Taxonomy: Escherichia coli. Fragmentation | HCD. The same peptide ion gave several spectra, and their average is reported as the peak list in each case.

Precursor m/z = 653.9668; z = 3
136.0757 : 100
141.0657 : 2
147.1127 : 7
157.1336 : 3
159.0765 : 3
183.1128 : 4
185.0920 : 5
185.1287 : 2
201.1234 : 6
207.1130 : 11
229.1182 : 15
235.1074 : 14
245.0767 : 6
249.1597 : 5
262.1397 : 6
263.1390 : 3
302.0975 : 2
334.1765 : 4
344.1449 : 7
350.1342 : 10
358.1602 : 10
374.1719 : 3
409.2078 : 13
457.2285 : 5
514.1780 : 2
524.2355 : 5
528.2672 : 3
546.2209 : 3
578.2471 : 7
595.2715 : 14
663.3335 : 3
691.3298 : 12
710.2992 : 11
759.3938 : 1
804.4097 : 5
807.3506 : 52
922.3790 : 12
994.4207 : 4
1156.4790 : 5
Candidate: LDEVYALYADPDADFDK [99%]
Backbone bonds with an ion: 13 of 16; Protein match: Energy-dependent translational throttle protein EttA (ettA, P0A9W3); Protein's organism: Escherichia coli; Residues whose order the peaks leave open: L1-D2, Y5-A6, Y8-A9
Interpreted peaks:
136.0757 : 100 <immonium Y>
141.0657 : 2 <?>
147.1127 : 7 <y1>
157.1336 : 3 <int. AL-CO>
159.0765 : 3 <?>
183.1128 : 4 <?>
185.0920 : 5 <?>
185.1287 : 2 <int. AL>
201.1234 : 6 <a2>
207.1130 : 11 <int. YA-CO>
229.1182 : 15 <b2>
235.1074 : 14 <int. YA>
245.0767 : 6 <int. DE>
249.1597 : 5 <?>
262.1397 : 6 <y2>
263.1390 : 3 <int. VY>
302.0975 : 2 <int. DAD>
334.1765 : 4 <int. VYA>
344.1449 : 7 <int. DEV>
350.1342 : 10 <int. YAD>
358.1602 : 10 <b3>
374.1719 : 3 <?>
409.2078 : 13 <y3>
457.2285 : 5 <b4>
514.1780 : 2 <?>
524.2355 : 5 <y4>
528.2672 : 3 <?>
546.2209 : 3 <int. PDADF>
578.2471 : 7 <y5-NH3>
595.2715 : 14 <y5>
663.3335 : 3 <a6>
691.3298 : 12 <b6>
710.2992 : 11 <y6>
759.3938 : 1 <?>
804.4097 : 5 <b7>
807.3506 : 52 <y7>
922.3790 : 12 <y8>
994.4207 : 4 <?>
1156.4790 : 5 <y10>